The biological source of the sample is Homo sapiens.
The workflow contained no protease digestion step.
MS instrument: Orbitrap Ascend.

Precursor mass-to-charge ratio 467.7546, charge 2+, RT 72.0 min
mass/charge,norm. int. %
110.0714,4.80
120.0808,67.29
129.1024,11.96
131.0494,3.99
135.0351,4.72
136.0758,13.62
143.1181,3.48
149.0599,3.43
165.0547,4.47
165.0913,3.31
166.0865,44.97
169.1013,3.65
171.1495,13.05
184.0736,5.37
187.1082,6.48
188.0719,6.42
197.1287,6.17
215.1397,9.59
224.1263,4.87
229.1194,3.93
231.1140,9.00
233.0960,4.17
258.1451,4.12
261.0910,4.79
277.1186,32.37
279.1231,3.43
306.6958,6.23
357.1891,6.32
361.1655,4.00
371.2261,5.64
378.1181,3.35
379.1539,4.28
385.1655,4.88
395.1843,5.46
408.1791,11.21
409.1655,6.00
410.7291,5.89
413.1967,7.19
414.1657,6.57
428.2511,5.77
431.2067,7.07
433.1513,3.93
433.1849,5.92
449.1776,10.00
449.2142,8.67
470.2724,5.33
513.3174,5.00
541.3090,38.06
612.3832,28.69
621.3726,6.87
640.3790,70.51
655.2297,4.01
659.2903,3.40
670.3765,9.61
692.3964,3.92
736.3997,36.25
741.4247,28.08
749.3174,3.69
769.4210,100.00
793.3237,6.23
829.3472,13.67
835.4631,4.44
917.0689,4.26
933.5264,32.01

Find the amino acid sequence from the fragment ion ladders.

Neutral precursor mass: 933.495 Da, from m/z 467.7546 at charge 2+.

b ions: N-terminus first, starting mass one proton (1.007):
b? 357.1891: +356.1818 = a gap, not read here
b? 470.2724: +113.0833 = L/I
b? 541.3090: +71.0366 = A
b? 640.3790: +99.0700 = V
b? 769.4210: +129.0420 = E
Subtract the last b ion from the whole peptide (MH+, less water): 147.07 = F

The steps fix (356.1818 Da)LAVEF, where a mass stands for residues that they leave open. Any L could be I.

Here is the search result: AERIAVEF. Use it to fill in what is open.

Gap 356.1818 -> AER (356.181)
Its calculated mass is 933.492 Da, and the precursor gives 933.495.

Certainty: 0.98
Fragment ions: 120.0808 is F immonium, 166.0865 is y1, 229.1194 is internal VE, 277.1186 is y2-18, 357.1891 is b3, 470.2724 is b4, 513.3174 is a5, 541.3090 is b5, 612.3832 is a6, 640.3790 is b6, 741.4247 is a7, 769.4210 is b7